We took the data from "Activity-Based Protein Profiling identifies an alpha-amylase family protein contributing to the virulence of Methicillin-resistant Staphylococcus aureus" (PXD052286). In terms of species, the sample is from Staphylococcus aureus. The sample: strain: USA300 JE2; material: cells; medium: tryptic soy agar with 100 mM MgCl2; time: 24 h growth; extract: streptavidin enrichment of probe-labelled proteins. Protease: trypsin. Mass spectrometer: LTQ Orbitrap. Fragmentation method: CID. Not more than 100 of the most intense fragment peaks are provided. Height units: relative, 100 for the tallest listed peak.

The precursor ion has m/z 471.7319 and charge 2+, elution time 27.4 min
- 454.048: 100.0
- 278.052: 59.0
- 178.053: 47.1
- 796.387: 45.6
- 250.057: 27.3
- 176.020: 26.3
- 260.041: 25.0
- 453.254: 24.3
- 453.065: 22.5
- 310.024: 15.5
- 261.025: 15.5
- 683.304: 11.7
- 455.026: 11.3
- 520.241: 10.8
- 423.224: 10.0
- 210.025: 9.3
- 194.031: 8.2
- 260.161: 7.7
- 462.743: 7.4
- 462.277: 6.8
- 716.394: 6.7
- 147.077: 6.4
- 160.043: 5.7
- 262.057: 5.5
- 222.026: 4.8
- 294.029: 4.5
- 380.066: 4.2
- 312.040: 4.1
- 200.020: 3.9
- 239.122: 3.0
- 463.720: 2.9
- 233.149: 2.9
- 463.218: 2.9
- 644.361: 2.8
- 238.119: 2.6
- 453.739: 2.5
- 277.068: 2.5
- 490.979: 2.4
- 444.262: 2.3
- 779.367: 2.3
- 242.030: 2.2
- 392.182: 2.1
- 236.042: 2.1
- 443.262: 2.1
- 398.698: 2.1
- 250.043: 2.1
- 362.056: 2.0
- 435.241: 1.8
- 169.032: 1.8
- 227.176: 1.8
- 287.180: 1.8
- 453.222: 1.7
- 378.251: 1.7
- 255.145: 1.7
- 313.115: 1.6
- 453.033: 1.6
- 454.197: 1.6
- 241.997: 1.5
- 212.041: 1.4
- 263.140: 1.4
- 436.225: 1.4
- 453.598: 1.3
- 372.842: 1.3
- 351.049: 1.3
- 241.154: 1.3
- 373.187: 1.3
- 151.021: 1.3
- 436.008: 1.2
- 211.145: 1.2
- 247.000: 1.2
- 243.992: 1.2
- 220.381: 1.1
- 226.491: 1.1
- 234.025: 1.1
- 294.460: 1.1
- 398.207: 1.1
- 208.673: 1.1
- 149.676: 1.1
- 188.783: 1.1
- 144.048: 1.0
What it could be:
1) VYEQYIQ, probability 0.85
Elemental formula: C44H63N9O14
Monoisotopic mass: 941.4494 Da
Mass error: -0.2 ppm
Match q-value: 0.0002
Neutral mass: 941.449 Da
Stretches of unproven order: V1-Y2
Ion assignments: 147.077: y1, 260.161: y2, 423.224: y3, 263.140: b2, 392.182: b3, 520.241: b4, 683.304: b5, 796.387: b6, 779.367: b6-NH3, 463.218: prec-NH3^2, 463.720: prec-NH3^2 isotope